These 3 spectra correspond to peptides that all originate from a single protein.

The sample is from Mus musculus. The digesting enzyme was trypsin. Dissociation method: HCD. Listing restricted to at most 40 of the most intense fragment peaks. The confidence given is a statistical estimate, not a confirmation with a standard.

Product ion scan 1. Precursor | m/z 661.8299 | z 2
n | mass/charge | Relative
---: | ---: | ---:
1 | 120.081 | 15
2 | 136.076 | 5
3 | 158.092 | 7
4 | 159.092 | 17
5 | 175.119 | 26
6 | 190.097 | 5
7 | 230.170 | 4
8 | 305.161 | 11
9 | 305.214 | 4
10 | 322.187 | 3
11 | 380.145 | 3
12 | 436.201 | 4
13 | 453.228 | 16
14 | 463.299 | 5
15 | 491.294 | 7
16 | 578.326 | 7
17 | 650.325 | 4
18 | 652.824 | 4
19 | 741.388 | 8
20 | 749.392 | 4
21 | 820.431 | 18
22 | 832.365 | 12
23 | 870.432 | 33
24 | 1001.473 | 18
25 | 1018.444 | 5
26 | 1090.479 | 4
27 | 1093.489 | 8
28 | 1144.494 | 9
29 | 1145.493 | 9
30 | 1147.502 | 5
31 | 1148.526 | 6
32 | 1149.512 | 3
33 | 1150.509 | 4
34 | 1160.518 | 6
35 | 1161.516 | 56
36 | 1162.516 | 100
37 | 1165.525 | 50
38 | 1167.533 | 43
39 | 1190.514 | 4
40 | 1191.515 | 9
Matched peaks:
y1	175.12
y2	322.19
y3	453.23
y6	832.37
b1	491.29
b2	578.33
b3	741.39
b4	870.43
b5	1001.47
y1-NH3	158.09
y2-NH3	305.16
y3-NH3	436.20
a1	463.30
precursor-H2O 2+	652.82
int(SYE)	380.15
imm. F	120.08
imm. Y	136.08
imm. W	159.09
tag ion	305.21
Candidates:
* (tmtpro)-WSYEMFR (almost certain)

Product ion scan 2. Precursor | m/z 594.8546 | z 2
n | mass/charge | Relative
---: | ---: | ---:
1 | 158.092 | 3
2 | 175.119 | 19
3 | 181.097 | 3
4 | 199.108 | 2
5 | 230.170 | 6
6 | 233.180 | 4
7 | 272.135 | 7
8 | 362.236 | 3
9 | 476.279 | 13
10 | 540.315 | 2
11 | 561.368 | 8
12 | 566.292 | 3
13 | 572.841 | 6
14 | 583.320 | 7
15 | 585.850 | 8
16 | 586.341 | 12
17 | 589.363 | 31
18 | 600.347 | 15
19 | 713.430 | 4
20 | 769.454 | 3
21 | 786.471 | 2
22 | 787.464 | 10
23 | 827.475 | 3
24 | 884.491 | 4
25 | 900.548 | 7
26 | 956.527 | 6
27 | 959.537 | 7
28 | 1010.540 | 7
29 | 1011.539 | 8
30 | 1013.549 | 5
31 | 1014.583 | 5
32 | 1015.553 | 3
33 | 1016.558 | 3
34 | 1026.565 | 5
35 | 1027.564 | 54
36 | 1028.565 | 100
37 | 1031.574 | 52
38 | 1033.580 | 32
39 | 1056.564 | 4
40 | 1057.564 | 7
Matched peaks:
y1	175.12
y5	600.35
y6	713.43
y7	827.48
b1	362.24
b2	476.28
b3	589.36
b5	787.46
b6	900.55
b7	1014.58
y1-NH3	158.09
y2-NH3	272.14
y5-NH3	583.32
b5-H2O	769.45
a3	561.37
precursor-H2O 2+	585.85
precursor-NH3 2+	586.34
Candidates:
* (tmtpro)-GNIPTLNR (almost certain)

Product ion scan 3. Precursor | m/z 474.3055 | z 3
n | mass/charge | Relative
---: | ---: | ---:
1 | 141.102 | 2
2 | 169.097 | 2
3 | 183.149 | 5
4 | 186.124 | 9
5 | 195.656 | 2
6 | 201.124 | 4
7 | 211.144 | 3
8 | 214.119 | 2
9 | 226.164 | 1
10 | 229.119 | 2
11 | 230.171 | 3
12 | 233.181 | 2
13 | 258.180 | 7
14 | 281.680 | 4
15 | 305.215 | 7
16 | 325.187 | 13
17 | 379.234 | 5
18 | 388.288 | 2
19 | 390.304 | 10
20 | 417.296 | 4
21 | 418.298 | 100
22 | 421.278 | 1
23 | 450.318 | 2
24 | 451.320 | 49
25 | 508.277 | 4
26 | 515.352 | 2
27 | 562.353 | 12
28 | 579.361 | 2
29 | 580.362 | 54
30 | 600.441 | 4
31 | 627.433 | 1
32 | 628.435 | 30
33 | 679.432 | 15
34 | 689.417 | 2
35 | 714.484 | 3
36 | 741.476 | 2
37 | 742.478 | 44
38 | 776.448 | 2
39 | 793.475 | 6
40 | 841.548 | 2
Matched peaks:
y1	451.32
y1 2+	226.16
y2	580.36
y3	679.43
y4	793.48
b1	418.30
b2	515.35
b3	628.44
b4	742.48
b5	841.55
y2-H2O	562.35
y2-H2O 2+	281.68
y4-NH3	776.45
a1	390.30
a3	600.44
a4	714.48
int(PL-CO)	183.15
int(NV-CO)	186.12
int(VE-CO)	201.12
int(PL)	211.14
int(NV)	214.12
int(VE)	229.12
int(PLN)	325.19
tag ion	305.22
Candidates:
* (tmtpro)-IPLNVEK(tmtpro) (almost certain)

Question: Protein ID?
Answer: Acetyl-CoA carboxylase 1 (Acaca, Q5SWU9).